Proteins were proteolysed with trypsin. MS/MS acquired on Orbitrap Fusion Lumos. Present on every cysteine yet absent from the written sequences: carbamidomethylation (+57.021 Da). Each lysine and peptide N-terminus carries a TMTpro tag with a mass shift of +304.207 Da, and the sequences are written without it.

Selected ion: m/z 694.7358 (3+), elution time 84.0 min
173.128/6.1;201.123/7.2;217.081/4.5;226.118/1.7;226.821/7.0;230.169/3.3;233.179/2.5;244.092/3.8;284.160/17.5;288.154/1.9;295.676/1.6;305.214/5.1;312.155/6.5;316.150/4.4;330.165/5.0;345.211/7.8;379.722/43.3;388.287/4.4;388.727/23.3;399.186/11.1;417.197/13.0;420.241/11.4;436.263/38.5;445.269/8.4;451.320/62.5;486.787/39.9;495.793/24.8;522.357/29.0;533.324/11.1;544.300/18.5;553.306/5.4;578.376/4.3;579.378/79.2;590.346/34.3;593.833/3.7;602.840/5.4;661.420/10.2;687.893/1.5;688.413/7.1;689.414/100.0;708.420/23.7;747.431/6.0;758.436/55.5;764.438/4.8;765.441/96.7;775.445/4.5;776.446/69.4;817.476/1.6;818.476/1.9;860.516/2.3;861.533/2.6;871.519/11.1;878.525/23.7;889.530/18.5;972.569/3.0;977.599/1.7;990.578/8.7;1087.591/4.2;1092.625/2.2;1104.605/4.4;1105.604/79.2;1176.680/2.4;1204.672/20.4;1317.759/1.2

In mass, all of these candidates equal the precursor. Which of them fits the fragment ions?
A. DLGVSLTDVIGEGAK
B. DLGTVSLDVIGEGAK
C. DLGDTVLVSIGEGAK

A, DLGVSLTDVIGEGAK.

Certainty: confident, 99%
Fragment matches:
int(SL-CO) 173.13
int(SL) 201.12
int(TD) 217.08
int(GEG) 244.09
cleaved tag 305.21
int(LTD-H2O) 312.16
int(TDV) 316.15
int(LTD) 330.17
int(SLTD) 417.20
b1 420.24
y1 451.32
y2 522.36
b2 533.32
y3 579.38
b3 590.35
a4 661.42
b4 689.41
y4 708.42
y5-H2O 747.43
b5-H2O 758.44
y5 765.44
y13 2+ 775.45
b5 776.45
y6-H2O 860.52
a6 861.53
b6-H2O 871.52
y6 878.53
b6 889.53
b7-H2O 972.57
y7 977.60
b7 990.58
b8-H2O 1087.59
y8 1092.63
b8 1105.60
a9 1176.68
b9 1204.67
b10 1317.76